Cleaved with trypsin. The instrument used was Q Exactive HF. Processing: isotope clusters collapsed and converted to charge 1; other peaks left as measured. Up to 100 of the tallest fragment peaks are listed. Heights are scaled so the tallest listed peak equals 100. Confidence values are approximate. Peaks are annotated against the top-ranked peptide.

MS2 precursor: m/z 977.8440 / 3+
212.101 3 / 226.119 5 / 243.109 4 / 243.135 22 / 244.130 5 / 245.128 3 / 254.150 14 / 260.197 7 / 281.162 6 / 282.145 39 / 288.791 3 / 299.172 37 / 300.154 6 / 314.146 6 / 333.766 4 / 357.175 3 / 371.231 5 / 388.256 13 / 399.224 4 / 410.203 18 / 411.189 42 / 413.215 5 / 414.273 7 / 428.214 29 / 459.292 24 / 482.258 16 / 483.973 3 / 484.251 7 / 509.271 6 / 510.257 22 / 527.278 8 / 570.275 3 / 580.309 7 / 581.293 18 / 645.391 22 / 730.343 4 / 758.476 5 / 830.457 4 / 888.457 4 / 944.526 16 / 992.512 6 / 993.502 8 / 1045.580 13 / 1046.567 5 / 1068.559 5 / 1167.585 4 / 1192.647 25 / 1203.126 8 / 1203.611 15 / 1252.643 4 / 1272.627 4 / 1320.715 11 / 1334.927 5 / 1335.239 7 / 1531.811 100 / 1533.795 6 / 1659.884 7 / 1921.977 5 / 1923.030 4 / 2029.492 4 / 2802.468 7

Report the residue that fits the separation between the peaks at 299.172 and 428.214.
The peaks are 129.042 apart, matching glutamate (E) with residue mass 129.043.

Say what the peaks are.
260.197 y(2), 388.256 y(3), 459.292 y(4), 645.391 y(6), 758.476 y(7), 944.526 y(9), 1045.580 y(10), 1192.647 y(11), 1320.715 y(13), 1531.811 y(15), 1659.884 y(16), 830.457 y(16)^2, 1921.977 y(18), 1203.126 y(23)^2, 1252.643 y(24)^2, 299.172 b(3), 428.214 b(4), 527.278 b(5), 1272.627 b(12), 371.231 y(3)-NH3, 281.162 b(3)-H2O, 282.145 b(3)-NH3, 410.203 b(4)-H2O, 411.189 b(4)-NH3, 509.271 b(5)-H2O, 510.257 b(5)-NH3, 580.309 b(6)-H2O, 581.293 b(6)-NH3, 992.512 b(10)-H2O, 993.502 b(10)-NH3, 212.101 internal PN, 243.109 internal QN, 243.135 internal LE, 244.130 internal DK, 300.154 internal GLE, 314.146 internal AQN, 399.224 internal GLEV, 413.215 internal AQNV

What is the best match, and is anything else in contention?
QGLEVAAQNVFDKPNGAFTGEISVAQLK - 0.99

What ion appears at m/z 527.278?
m/z 527.278 represents b(5), namely the first 5 residues (QGLEV), charge 1+.

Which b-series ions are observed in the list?
b3, b4, b5 and b12.